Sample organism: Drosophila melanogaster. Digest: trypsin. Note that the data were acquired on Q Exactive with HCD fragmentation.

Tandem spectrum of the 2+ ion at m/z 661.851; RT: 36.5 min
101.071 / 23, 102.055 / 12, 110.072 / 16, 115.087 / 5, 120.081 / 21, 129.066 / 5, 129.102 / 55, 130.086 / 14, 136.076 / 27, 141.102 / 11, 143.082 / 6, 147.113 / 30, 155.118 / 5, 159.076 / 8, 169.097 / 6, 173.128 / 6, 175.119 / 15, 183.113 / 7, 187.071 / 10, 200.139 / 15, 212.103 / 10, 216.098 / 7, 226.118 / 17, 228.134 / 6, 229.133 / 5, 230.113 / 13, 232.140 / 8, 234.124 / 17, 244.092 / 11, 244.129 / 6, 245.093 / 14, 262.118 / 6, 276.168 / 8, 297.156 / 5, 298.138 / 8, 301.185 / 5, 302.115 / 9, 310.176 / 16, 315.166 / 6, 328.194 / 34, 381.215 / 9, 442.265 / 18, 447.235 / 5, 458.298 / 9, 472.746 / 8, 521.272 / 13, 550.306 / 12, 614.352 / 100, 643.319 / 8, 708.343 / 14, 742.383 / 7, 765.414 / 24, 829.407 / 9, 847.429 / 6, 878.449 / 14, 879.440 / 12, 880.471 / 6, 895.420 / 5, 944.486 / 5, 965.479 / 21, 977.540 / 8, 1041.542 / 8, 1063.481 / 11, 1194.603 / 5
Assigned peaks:
102.06  immonium E
129.10  y1-H2O
130.09  y1-NH3
136.08  immonium Y
147.11  y1
226.12  b2-H2O
244.13  b2
297.16  b3-H2O
298.14  b3-NH3
310.18  y2
315.17  b3
381.22  y3
829.41  b8
1194.60  y11
Top candidate: KDAAENSLIAYK
Conf.: very high, 99%
Molecular formula: C58H95N15O20
Share of listed intensity explained: 26%
Bond coverage: 7 of 11
Neutral mass: 1321.687 Da
Residues whose order the peaks leave open: A4-L8